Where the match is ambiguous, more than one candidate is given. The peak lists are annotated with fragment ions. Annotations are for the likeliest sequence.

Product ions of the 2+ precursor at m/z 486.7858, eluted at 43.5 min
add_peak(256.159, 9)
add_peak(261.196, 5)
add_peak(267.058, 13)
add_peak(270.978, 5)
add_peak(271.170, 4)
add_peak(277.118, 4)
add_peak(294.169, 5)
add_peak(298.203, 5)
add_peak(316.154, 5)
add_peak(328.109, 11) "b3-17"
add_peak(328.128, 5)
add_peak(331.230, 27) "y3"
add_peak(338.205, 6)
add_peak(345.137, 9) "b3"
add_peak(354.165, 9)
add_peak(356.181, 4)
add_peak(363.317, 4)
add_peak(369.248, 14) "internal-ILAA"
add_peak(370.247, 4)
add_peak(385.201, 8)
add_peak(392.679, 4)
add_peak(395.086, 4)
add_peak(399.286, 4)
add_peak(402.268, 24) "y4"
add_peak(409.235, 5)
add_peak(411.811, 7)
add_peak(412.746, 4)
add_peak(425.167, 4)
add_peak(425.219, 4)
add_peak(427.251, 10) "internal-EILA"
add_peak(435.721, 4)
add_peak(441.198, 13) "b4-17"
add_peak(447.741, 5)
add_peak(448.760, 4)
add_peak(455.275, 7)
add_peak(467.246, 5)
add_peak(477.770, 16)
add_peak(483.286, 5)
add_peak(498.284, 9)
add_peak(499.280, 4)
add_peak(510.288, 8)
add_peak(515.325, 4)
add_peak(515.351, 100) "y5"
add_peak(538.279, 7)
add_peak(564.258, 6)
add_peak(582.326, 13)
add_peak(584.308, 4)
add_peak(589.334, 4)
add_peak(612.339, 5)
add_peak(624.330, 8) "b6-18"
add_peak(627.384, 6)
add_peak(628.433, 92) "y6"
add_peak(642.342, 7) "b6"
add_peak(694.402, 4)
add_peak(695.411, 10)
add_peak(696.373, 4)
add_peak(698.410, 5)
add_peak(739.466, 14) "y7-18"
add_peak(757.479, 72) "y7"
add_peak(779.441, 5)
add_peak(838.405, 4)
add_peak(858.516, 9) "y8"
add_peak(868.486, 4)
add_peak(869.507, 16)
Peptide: NTEILAALK
Chance of being right: 0.99
Mods: none
Monoisotopic mass: 971.5651 Da
Intensity explained: 58%
Bonds covered: 6 of 8
Protein: Protein MON2 homolog (MON2, Q7Z3U7)
Residues: 53-61
Taxon: Homo sapiens

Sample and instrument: Organism(s): Homo sapiens. Conditions of this sample: strain: FreeStyle 293-F; material: cells; treatment: vehicle (DMSO); time: 10 min. Digested with trypsin.